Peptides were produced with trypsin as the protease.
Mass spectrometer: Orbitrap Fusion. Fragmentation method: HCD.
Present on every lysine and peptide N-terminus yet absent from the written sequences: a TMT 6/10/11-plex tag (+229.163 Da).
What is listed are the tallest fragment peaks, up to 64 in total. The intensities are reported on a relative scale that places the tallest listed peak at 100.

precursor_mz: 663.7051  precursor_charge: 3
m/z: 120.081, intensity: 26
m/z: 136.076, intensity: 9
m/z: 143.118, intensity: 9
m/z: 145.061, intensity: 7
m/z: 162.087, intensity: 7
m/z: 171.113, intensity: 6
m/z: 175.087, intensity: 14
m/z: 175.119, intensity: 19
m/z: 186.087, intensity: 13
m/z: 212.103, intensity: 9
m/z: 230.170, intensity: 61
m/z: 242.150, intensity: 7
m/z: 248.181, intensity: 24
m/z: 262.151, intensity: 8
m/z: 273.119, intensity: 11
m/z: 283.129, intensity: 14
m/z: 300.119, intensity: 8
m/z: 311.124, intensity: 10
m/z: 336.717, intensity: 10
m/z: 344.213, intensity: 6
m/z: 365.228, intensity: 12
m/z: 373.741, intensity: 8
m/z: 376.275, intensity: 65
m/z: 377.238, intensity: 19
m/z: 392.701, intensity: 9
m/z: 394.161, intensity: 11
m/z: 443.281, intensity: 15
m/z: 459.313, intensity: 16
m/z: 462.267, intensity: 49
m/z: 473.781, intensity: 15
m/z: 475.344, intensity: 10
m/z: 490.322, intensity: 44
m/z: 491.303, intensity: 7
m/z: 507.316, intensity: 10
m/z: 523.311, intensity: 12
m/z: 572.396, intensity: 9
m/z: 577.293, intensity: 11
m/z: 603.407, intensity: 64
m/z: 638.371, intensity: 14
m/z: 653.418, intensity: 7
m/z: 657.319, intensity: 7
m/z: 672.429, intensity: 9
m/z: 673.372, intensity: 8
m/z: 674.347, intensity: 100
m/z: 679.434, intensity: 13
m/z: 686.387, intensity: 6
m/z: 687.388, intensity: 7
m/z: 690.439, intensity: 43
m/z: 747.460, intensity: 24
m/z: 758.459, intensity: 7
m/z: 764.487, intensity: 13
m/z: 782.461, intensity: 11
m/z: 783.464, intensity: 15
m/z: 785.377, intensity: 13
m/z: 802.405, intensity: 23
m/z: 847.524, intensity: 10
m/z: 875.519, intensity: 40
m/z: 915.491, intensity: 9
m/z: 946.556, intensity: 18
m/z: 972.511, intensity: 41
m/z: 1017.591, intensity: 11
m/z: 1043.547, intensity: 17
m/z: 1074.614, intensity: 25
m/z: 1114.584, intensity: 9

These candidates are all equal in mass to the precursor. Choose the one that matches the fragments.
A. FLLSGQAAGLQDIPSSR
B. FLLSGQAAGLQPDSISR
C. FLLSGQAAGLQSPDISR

B. Count of matched b and y ions: 17 for A, 19 for B and 17 for C.

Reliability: firm
Annotation: 175.119: y1, 262.151: y2, 462.267: y4, 577.293: y5, 674.347: y6, 802.405: y7, 915.491: y8, 972.511: y9, 1043.547: y10, 1114.584: y11, 377.238: b1, 490.322: b2, 603.407: b3, 690.439: b4, 747.460: b5, 875.519: b6, 946.556: b7, 1017.591: b8, 1074.614: b9, 657.319: y6-17, 785.377: y7-17, 392.701: y7-18(2+), 672.429: b4-18, 847.524: a6, 143.118: internal-GL-28, 145.061: internal-SG, 171.113: internal-GL, 186.087: internal-GQ, 242.150: internal-LQ, 273.119: internal-SGQ, 300.119: internal-PDS, 120.081: imm F, 230.170: cleaved tag